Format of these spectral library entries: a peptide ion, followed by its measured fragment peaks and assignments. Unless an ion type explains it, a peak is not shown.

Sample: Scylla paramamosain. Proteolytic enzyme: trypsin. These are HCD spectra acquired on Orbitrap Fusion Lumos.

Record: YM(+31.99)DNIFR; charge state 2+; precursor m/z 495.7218
1) 136.076 / 100 [immonium Y]
2) 175.119 / 19 [y1]
3) 827.372 / 17 [y6]
4) 549.314 / 15 [y4]
5) 664.341 / 12 [y5]
6) 230.077 / 10 [int DN]
7) 393.108 / 10 [int M(+31.99)DN]
8) 279.065 / 10 [int M(+31.99)D]
9) 305.161 / 10 [y2-NH3]
10) 322.188 / 9 [y2]
11) 120.081 / 6 [immonium F]
12) 299.106 / 6 [a2]
13) 158.092 / 4 [y1-NH3]
14) 200.139 / 3 [int NI-CO]
15) 435.272 / 3 [y3]
16) 532.287 / 3 [y4-NH3]
17) 327.101 / 3 [b2]
18) 251.070 / 2 [int M(+31.99)D-CO]
19) 343.162 / 2 [int DNI]
20) 112.087 / 2 [immonium R-NH3]
21) 228.134 / 2 [int NI]
22) 647.315 / 2 [y5-NH3]
23) 233.165 / 1 [int IF-CO]
24) 442.128 / 1 [b3]
25) 810.345 / 1 [y6-NH3]
26) 418.245 / 1 [y3-NH3]
27) 261.160 / 1 [int IF]
28) 506.191 / 1 [int M(+31.99)DNI]
Probability: 90%

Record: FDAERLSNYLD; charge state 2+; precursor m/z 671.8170
1) 136.076 / 100 [immonium Y]
2) 120.081 / 68 [immonium F]
3) 1068.511 / 54 [a9]
4) 933.442 / 45 [b8]
5) 905.448 / 25 [a8]
6) 263.103 / 17 [b2]
7) 619.283 / 15 [b5]
8) 235.108 / 12 [a2]
9) 334.140 / 8 [b3]
10) 201.087 / 7 [int AE]
11) 602.257 / 7 [b5-NH3]
12) 247.129 / 7 [y2]
13) 357.188 / 7 [int AER]
14) 819.399 / 6 [b7]
15) 202.082 / 5 [int SN]
16) 112.087 / 5 [immonium R-NH3]
17) 791.405 / 5 [a7]
18) 801.389 / 5 [b7-H2O]
19) 471.268 / 4 [int RLSN]
20) 916.416 / 4 [b8-NH3]
21) 463.183 / 4 [b4]
22) 591.288 / 4 [a5]
23) 134.045 / 3 [y1]
24) 1096.509 / 3 [b9]
25) 915.435 / 3 [b8-H2O]
26) 1080.536 / 3 [y9]
Probability: 99%